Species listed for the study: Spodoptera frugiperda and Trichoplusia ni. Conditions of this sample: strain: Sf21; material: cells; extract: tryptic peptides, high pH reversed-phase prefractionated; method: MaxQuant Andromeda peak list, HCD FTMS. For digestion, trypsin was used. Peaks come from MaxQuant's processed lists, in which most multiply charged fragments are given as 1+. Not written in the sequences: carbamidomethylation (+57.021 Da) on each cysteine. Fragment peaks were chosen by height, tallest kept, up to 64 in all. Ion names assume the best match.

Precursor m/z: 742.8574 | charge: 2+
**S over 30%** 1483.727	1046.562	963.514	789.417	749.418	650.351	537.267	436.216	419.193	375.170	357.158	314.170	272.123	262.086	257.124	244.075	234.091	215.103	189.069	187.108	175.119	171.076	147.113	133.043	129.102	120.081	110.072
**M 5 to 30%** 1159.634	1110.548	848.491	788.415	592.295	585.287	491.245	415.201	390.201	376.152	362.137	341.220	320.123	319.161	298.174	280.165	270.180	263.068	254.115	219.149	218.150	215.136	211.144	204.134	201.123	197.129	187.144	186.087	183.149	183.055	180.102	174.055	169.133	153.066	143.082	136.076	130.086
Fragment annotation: y_1+ (147.113), y_2+ (218.150), y_3+ (436.216), y_4+ (537.267), y_5+ (650.351), y_6+ (749.418), y_7+ (848.491), y_8+ (963.514), y_9+ (1110.548), b_2+ (262.086), b_3+ (375.170), y_1-H2O+ (129.102), y_1-NH3+ (130.086), y_2-NH3+ (201.123), y_3-NH3+ (419.193), y_10-CH4SO+ (1159.634), b_2-H2O+ (244.075), b_3-H2O+ (357.158), a_1+ (133.043), a_2+ (234.091), int(DVV) (314.170), int(M[+15.9949]DV) (362.137), int(LM[+15.9949]D) (376.152)
Suggested sequence: CTLM[+15.9949]DVVLTW[+31.9898]AK
Assignment confidence: fairly confident
Molecular formula: C64H105N15O21S2 | Error: -3.3 ppm | Matched intensity: 44% | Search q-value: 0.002 | Protein: Exosome RNA helicase MTR4 (LOC126911517, A0A2H1V9T2) | Species: Spodoptera frugiperda | Precursor neutral mass: 1483.700 Da